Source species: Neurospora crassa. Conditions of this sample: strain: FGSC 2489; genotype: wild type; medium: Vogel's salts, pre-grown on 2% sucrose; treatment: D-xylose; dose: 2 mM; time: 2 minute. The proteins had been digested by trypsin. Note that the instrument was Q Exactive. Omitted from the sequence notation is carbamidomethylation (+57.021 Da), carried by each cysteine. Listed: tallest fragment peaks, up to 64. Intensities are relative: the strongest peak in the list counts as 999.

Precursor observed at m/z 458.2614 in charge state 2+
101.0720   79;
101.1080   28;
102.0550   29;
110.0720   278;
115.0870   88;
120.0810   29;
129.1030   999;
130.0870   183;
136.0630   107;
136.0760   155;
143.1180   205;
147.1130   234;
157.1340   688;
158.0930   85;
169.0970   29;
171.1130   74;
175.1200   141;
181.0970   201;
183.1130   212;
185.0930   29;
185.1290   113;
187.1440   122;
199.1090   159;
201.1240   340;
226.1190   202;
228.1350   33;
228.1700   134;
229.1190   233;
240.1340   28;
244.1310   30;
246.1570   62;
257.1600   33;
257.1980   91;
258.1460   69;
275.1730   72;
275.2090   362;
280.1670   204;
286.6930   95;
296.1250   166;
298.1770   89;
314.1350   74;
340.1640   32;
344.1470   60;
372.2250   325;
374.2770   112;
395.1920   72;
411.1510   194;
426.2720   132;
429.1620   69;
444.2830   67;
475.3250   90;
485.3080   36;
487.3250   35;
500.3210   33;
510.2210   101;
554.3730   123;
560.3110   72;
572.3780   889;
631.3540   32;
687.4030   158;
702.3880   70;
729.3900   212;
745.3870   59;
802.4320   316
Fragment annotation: 147.1130 = y1, 275.2090 = y2, 374.2770 = y3, 475.3250 = y4, 572.3780 = y5, 286.6930 = y5++, 687.4030 = y6, 802.4320 = y7, 229.1190 = b2, 344.1470 = b3, 129.1030 = y1-H2O, 130.0870 = y1-NH3, 257.1980 = y2-H2O, 554.3730 = y5-H2O, 201.1240 = a2, 280.1670 = internal PTV-H2O, 296.1250 = internal DPT-H2O, 298.1770 = internal PTV, 314.1350 = internal DPT, 426.2720 = internal PTVK, 429.1620 = internal DDPT, 101.1080 = immonium K
Potential peptides:
1. IDDPTVKK | 99%
Mods: none
Chemical formula: C40H70N10O14
Precursor mass error: +1.0 ppm
Share of listed intensity explained: 51%
Bonds covered: 7 of 7
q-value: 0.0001
Taxon: Neurospora crassa